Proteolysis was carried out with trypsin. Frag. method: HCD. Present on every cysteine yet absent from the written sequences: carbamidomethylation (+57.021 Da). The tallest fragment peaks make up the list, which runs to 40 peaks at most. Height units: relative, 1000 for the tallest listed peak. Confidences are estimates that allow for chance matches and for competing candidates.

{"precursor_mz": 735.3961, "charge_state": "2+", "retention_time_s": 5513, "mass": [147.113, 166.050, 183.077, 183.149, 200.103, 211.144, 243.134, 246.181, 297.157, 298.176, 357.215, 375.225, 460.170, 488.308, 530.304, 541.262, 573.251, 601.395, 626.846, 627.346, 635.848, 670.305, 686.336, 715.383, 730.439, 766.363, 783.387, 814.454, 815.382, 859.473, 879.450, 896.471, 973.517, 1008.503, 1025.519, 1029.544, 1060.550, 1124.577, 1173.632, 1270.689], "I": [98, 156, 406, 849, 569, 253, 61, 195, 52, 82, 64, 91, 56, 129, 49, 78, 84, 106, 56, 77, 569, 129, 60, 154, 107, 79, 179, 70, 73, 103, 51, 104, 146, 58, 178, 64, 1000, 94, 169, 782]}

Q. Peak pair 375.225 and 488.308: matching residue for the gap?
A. Gap: 113.083 | Match: leucine or isoleucine (L/I) | Residue mass: 113.084

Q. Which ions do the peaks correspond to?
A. 147.113 y1 +K, 246.181 y2 +V, 375.225 y3 +E, 488.308 y4 +L, 601.395 y5 +L, 730.439 y6 +E, 859.473 y7 +E, 973.517 y8 +N, 1060.550 y9 +S, 1173.632 y10 +I, 1270.689 y11 +P, 635.848 y11^2, 200.103 b2 +AQ, 297.157 b3 +P, 357.215 y3-H2O, 626.846 y11-H2O^2, 183.077 b2-NH3, 183.149 int(PI-CO), 211.144 int(PI), 298.176 int(PIS), 460.170 int(SNEE), 541.262 int(PISNE), 670.305 int(PISNEE), 627.346 y11-H2O^2+i

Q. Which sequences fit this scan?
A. {"AQPISNEELLEVK": "99%"}
Likely also present: LETTVPDEYQGSAVGQINQR (3+), giving 243.134 b2, 530.304 y4, 715.383 y6, 814.454 y7, 1029.544 y10